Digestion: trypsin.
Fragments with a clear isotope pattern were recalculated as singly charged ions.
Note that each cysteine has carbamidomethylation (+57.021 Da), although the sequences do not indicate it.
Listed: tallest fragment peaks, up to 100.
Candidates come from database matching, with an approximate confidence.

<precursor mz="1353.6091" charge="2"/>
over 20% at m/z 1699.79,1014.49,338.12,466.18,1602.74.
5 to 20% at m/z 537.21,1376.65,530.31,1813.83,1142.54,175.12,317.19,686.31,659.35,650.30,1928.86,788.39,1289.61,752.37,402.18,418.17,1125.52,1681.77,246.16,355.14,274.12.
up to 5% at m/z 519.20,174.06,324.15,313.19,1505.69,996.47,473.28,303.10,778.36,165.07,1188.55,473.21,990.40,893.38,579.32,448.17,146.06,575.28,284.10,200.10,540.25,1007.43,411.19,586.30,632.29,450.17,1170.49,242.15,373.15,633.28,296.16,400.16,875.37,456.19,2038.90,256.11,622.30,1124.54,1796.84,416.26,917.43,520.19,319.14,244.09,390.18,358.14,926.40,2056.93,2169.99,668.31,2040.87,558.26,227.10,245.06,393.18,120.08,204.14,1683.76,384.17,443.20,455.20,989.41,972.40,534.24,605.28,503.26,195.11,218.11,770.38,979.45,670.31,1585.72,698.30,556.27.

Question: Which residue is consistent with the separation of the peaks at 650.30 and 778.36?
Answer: Measured gap 128.06 versus residue mass 128.06: a match to glutamine (Q).

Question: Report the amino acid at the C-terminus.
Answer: Arginine, written R.

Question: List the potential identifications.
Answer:
1. M(+15.99)W(+3.99)QALQDNPPESFQPEEEGGVAAR [90%]

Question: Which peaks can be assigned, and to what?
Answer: y1 (175.12), y2 (246.16), y3 (317.19), y4 (416.26), y5 (473.28), y6 (530.31), y7 (659.35), y8 (788.39), y9 (917.43), y10 (1014.49), y11 (1142.54), y12 (1289.61), y13 (1376.65), y14 (1505.69), y15 (1602.74), y16 (1699.79), y17 (1813.83), y18 (1928.86), y19 (2056.93), y20 (2169.99), b2 (338.12), b3 (466.18), b4 (537.21), b5 (650.30), b6 (778.36), b7 (893.38), b8 (1007.43), y8-H2O (770.38), y10-H2O (996.47), y11-H2O (1124.54), y11-NH3 (1125.52), y15-NH3 (1585.72), y16-H2O (1681.77), y19-H2O (2038.90), b2-CH4SO (274.12), b3-CH4SO (402.18), b3-H2O (448.17), b4-CH4SO (473.21), b4-H2O (519.20), b5-CH4SO (586.30), b5-H2O (632.29), b5-NH3 (633.28), b7-H2O (875.37), b8-H2O (989.41), b8-NH3 (990.40), a5 (622.30), internal PP (195.11), internal QA (200.10), internal PE (227.10), internal LQ (242.15), internal QD (244.09), internal QAL (313.19), internal W(+3.99)Q (319.14), internal PPE (324.15), internal QDN (358.14), internal W(+3.99)QA (390.18), internal PPES (411.19), internal W(+3.99)QAL (503.26), internal PPESF (558.26), internal PPESFQ (686.31), imm. F (120.08)